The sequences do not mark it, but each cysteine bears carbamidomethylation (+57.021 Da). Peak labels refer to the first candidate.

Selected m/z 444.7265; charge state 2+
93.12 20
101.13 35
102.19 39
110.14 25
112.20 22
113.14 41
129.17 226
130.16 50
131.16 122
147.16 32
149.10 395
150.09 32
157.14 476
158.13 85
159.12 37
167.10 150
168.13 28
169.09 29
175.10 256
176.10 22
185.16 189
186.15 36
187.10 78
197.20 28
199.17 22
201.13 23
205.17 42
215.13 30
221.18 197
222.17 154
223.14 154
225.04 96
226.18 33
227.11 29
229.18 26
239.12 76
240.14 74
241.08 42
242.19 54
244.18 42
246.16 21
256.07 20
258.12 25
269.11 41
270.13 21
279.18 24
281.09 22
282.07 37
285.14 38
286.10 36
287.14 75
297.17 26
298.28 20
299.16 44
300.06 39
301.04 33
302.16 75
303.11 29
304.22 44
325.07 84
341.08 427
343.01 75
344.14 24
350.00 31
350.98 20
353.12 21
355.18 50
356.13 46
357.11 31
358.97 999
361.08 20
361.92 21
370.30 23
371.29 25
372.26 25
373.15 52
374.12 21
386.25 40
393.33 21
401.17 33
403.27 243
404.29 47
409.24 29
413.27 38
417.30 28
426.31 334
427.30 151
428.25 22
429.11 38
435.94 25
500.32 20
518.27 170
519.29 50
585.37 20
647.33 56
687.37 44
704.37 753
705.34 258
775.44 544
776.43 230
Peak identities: y1 (175.10) | y2 (304.22) | y3 (403.27) | y4 (518.27) | y5 (647.33) | y6 (704.37) | y7 (775.44) | b2 (185.16) | b3 (242.19) | b4 (371.29) | b6 (585.37) | y2-17 (287.14) | y3-17 (386.25) | y4-18 (500.32) | y6-17 (687.37) | b2-18 (167.10) | a2 or y1-18 (157.14) | y3+i (404.29) | y4+i (519.29) | y6+i (705.34) | y7+i (776.43)
Matches:
1. LAGEDVER: 99%
Elemental formula: C36H61N11O15; Calculated mass: 887.4349 Da; Intensity explained: 40%; Cleavages seen: 7 of 7; Protein's organism: Trypanosoma brucei; Observed mass: 887.438 Da; Stretches of unproven order: none

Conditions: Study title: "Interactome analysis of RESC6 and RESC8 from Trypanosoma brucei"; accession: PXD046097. Sample source (organism): Trypanosoma brucei. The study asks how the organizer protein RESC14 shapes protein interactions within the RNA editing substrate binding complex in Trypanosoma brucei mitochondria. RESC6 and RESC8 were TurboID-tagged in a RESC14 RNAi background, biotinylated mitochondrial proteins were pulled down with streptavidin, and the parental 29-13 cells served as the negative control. Biotin labelling (100 µM, 20 min), mitochondrial isolation, streptavidin bead pulldown, SDS-aided on-bead precipitation and trypsin digestion; nano-LC on a 65 cm CSH C18 column, Orbitrap Fusion Lumos, DDA with HCD and ion trap MS2. Sample details: strain: procyclic form 29-13; material: mitochondrial extract; extract: streptavidin pulldown of biotinylated proteins; genotype: RESC6-TurboID, RESC14 RNAi. Peptides were generated by digestion with trypsin. Data were collected with HCD fragmentation on Orbitrap Fusion Lumos. Low-resolution MS/MS; allow 0.5 m/z on fragment masses.